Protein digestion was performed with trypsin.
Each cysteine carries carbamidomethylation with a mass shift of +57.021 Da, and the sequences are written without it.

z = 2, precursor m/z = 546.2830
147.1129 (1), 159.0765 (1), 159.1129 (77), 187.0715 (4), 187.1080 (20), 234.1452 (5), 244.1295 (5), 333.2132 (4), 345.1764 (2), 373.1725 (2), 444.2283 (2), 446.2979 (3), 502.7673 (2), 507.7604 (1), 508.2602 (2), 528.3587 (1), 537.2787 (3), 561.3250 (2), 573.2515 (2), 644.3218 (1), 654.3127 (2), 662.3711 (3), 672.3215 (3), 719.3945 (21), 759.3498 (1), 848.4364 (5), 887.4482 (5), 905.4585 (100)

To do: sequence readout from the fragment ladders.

The precursor sits at m/z 546.2830 with charge 2+, so the neutral mass is 1090.551 Da.

We read the y series from the C-terminus, starting from water plus a proton (19.018):
y1 147.1129: +128.0951 = K
y2 234.1452: +87.0323 = S
y3 333.2132: +99.0680 = V
y4 446.2979: +113.0847 = L/I
y5 561.3250: +115.0271 = D
y6 662.3711: +101.0461 = T
y7 719.3945: +57.0234 = G
y8 848.4364: +129.0419 = E
y9 905.4585: +57.0221 = G
From the last y ion up to MH+: 186.10 = a gap that fits S + V (order open)

b ions: N-terminus first, starting mass one proton (1.007):
b2 187.1080: +186.1007 = a gap that fits S + V (order open)
b3 244.1295: +57.0215 = G
b4 373.1725: +129.0430 = E
b 759.3498: +386.1773 = an open gap
Gap between the last b ion and the whole peptide (MH+, less water): 314.20 = an open gap

Partial sequence: <gap 186.1007>GEGTDLVSK. I and L are not distinguished.

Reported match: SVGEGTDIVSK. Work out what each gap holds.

SV weighs 186.100, for the gap of 186.1007.
The peptide's calculated mass is 1090.551 Da.

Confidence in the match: 0.99
Explained peaks: {"y(9)": 905.4585, "a(2)": 159.1129, "y(7)": 719.3945, "b(2)": 187.1080, "y(9)-H2O": 887.4482, "b(3)": 244.1295, "y(8)": 848.4364, "y(2)": 234.1452, "internal-GE": 187.0715, "y(3)": 333.2132, "parent-H2O++": 537.2787, "y(4)": 446.2979, "y(6)": 662.3711, "b(4)": 373.1725, "y(9)-H2O++": 444.2283, "y(5)": 561.3250, "a(4)": 345.1764, "y(10)++": 502.7673, "internal-GT": 159.0765, "b(8)": 759.3498, "y(1)": 147.1129}